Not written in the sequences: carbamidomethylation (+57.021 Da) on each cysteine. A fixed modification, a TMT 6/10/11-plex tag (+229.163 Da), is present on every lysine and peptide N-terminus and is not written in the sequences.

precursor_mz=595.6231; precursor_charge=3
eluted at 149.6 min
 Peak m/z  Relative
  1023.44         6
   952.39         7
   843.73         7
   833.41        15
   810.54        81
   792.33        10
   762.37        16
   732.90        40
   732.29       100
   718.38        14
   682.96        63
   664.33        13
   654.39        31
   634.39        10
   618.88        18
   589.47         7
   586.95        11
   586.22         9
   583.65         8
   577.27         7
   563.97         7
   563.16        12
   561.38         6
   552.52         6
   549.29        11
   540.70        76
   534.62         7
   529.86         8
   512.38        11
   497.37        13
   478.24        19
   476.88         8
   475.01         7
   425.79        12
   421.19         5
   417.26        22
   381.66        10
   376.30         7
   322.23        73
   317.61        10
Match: ADFAQACQDAGVRF
Confidence: 0.99
PTMs: only the fixed ones | Molecular formula: C74[13C]4H118N21[15N]O24S | Theoretical neutral mass: 1783.8515 Da | Explained intensity: 71% | Bonds covered: 11 of 13 | Taxon: Rattus norvegicus | Neutral mass: 1783.847 Da | Order not shown by the fragments: A1-F3
Peak identities: b4(2+) 317.61 | y2 322.23 | b5(2+) 381.66 | b6(2+) 417.26 | y3 421.19 | y8(2+) 476.88 | y4 478.24 | b7(2+) 497.37 | y9(2+) 512.38 | y5 549.29 | b8(2+) 561.38 | b3 563.16 | b9(2+) 618.88 | b4 634.39 | b10(2+) 654.39 | y6 664.33 | b11(2+) 682.96 | b12(2+) 732.29 | b5 762.37 | y7 792.33 | b13(2+) 810.54 | b6 833.41 | y8 952.39 | y9 1023.44

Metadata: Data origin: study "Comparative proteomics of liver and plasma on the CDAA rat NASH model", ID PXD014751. Derived from Rattus norvegicus. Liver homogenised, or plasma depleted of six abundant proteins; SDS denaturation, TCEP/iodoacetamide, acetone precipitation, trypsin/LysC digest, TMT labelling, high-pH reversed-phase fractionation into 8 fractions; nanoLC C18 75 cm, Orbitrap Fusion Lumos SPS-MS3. Experimental condition: strain: Han Wistar (RjHan:WI); time: 12 weeks on diet; diet: CDAA and CSAA animals mixed in one TMT plex. Peptides were generated by digestion with trypsin. Fragment spectra were generated by CID and measured on Orbitrap Fusion Lumos. The fragment scans are low resolution (about ±0.5 m/z).